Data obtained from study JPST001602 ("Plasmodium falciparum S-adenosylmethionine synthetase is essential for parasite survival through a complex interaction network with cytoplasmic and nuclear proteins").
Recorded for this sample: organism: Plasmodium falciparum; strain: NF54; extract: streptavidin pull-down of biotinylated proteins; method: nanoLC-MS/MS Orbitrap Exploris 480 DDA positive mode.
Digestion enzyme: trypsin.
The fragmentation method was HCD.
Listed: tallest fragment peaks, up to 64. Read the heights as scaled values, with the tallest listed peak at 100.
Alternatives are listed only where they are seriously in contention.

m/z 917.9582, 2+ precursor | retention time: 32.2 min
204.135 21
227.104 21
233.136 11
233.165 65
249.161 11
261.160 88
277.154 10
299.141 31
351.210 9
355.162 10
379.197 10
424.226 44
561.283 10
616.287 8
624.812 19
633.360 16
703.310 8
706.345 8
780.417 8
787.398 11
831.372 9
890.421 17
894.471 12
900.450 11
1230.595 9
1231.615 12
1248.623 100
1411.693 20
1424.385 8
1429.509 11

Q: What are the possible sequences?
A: FIYYPEQNFSQTIGK
Reliability: very high

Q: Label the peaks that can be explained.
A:
- y2, 204.135
- internal PE, 227.104
- a2, 233.165
- internal IY-CO, 249.161
- b2, 261.160
- internal IY, 277.154
- internal PEQ, 355.162
- b3, 424.226
- y11 2+, 624.812
- y6, 633.360
- internal PEQNFS, 703.310
- y12 2+, 706.345
- y7, 780.417
- y8, 894.471
- y11-H2O, 1230.595
- y11-NH3, 1231.615
- y11, 1248.623
- y12, 1411.693

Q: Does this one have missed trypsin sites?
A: Zero.

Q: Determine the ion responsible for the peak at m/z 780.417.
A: Ion y7 is the peak at m/z 780.417: the last 7 residues (FSQTIGK), charge 1+.

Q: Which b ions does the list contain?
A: b2 and b3.